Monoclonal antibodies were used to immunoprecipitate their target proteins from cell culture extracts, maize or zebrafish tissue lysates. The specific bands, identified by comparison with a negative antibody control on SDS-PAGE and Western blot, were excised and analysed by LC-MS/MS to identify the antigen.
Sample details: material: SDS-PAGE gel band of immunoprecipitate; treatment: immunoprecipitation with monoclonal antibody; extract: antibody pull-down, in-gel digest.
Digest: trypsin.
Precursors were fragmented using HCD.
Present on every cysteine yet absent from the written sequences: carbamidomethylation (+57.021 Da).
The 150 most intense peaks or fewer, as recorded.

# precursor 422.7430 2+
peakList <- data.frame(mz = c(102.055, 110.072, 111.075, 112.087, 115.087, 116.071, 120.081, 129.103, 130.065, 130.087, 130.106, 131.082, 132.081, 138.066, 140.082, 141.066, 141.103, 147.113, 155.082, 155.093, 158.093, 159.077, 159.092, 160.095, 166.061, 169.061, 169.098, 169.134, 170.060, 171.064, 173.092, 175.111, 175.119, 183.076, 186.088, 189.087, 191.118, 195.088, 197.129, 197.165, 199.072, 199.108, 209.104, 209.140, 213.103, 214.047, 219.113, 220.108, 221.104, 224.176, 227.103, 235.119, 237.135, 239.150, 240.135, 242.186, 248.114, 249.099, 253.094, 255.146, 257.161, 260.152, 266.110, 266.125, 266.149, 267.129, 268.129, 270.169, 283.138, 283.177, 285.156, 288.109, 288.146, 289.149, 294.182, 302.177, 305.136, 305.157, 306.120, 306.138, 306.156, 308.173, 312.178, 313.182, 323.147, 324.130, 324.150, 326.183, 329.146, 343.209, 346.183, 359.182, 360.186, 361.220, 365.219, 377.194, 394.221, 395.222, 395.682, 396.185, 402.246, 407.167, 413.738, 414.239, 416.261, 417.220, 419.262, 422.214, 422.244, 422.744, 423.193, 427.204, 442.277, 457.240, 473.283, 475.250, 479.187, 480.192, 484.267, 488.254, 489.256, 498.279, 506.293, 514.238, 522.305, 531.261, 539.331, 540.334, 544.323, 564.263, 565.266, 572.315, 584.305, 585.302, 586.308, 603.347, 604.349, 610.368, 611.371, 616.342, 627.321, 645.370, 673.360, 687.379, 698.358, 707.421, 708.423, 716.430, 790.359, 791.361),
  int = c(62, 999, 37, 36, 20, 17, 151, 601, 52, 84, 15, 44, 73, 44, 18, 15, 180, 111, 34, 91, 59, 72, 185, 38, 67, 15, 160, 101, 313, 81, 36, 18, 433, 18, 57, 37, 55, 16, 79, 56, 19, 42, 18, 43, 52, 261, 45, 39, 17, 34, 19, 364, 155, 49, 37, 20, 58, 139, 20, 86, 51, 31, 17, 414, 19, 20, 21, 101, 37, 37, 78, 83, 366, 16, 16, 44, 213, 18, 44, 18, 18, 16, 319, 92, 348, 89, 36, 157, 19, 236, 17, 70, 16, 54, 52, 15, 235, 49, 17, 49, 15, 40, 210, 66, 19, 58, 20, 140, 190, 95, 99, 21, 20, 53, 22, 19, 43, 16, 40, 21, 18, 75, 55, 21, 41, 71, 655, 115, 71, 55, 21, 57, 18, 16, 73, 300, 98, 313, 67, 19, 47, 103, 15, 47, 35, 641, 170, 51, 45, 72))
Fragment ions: 110.072 [immonium H], 539.331 [y5], 707.421 [y7], 175.119 [y1], 288.146 [b3-H2O], 235.119 [b2], 610.368 [y6], 343.209 [y3], 413.738 [prec-H2O 2+], 708.423 [y7 13C], 326.183 [y3-NH3], 540.334 [y5 13C], 270.169 [y5 2+], 422.744 [prec 2+], 611.371 [y6 13C], 414.239 [prec-H2O 2+ 13C], 158.093 [y1-NH3], 365.219 [internal PAPV], 522.305 [y5-NH3], 484.267 [b5-H2O], 111.075 [immonium H 13C], 112.087 [immonium R-NH3], 442.277 [y4], 266.149 [internal PAP], 306.156 [b3], 289.149 [b3-H2O 13C], 294.182 [internal PVP]
Best match: HPAPVPAR
Assignment confidence: secure
Other possibilities: none
Calculated monoisotopic mass: 843.4715 Da
Precursor error: -0.1 ppm
Protein: Glucoside xylosyltransferase 2 (GXYLT2, A0PJZ3)
Protein positions: 46-53
Species: Homo sapiens
Neutral mass: 843.471 Da
Stretches of unproven order: P6-A7